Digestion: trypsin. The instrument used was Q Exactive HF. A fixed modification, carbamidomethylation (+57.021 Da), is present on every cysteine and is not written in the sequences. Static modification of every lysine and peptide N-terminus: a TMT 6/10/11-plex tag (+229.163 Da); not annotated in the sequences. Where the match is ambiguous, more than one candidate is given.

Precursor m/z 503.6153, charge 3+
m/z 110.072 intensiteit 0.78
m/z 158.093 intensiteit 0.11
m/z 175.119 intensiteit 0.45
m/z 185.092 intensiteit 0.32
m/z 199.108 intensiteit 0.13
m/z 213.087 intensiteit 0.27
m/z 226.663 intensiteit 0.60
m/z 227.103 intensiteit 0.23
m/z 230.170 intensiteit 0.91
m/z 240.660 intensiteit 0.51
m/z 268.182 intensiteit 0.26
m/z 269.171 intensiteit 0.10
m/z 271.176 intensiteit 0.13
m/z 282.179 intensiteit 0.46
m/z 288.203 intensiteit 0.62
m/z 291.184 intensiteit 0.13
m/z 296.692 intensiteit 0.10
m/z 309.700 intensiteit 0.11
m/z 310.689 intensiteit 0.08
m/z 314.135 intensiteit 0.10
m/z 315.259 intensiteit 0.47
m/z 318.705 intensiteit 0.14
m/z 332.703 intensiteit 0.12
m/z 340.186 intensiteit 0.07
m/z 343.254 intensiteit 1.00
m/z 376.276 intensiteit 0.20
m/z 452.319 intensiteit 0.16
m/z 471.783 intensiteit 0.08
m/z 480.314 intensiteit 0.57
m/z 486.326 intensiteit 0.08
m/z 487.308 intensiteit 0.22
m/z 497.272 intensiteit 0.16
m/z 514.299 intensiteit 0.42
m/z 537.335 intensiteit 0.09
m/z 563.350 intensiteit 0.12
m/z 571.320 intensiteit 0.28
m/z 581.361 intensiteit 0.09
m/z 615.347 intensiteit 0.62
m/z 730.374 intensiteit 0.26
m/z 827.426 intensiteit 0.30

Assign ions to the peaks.
110.072 imm(H), 158.093 y1-17, 175.119 y1, 185.092 internal-PD-28, 199.108 internal-TP, 213.087 internal-PD, 227.103 internal-PE, 230.170 cleaved tag, 240.660 b2^2+, 271.176 y2-17, 282.179 b3-18^2+, 288.203 y2, 291.184 b3^2+, 314.135 internal-TPD, 315.259 a1, 332.703 b4-18^2+, 340.186 internal-PEI, 343.254 b1, 452.319 a2, 480.314 b2, 497.272 y4-17, 514.299 y4, 563.350 b3-18, 581.361 b3, 615.347 y5, 730.374 y6, 827.426 y7

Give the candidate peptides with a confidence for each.
IHTTPDTPEIR
Probability correct: 0.99

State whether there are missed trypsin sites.
No, none.

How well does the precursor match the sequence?
The error is +2.9 ppm relative to the theoretical m/z of 503.6139.

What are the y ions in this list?
y1, y2, y4, y5, y6 and y7.